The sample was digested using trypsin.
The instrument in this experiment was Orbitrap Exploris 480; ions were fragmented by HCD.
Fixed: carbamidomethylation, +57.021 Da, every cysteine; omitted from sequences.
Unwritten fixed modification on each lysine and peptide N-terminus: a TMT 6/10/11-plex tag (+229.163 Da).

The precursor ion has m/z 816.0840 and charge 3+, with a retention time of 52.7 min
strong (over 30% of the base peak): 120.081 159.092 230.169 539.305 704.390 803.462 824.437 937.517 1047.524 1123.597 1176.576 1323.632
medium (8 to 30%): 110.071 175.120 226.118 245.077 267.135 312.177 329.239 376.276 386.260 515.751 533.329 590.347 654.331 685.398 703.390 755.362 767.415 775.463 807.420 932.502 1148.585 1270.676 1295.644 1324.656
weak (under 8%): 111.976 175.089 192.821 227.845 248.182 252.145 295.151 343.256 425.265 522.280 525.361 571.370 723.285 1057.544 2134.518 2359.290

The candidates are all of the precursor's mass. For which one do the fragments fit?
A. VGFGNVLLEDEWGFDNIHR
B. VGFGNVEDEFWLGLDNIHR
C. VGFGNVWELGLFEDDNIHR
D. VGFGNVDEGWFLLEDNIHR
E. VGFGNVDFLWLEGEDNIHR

VGFGNVEDEFWLGLDNIHR, candidate B. A count of matched b and y ions gives 11 for A, 20 for B, 11 for C, 12 for D and 11 for E.

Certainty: 99%
Explained peaks: {"110.071": "imm H", "120.081": "imm F", "159.092": "imm W", "175.120": "y1", "230.169": "whole tag", "245.077": "int. ED", "295.151": "y2-NH3", "312.177": "y2", "329.239": "b1", "386.260": "b2", "425.265": "y3", "522.280": "y4-NH3", "533.329": "b3", "539.305": "y4", "590.347": "b4", "654.331": "y5", "704.390": "b5", "767.415": "y6", "775.463": "a6", "803.462": "b6", "807.420": "y7-NH3", "824.437": "y7", "932.502": "b7", "937.517": "y8", "1047.524": "b8", "1123.597": "y9", "1148.585": "a9", "1176.576": "b9", "1270.676": "y10", "1295.644": "a10", "1323.632": "b10"}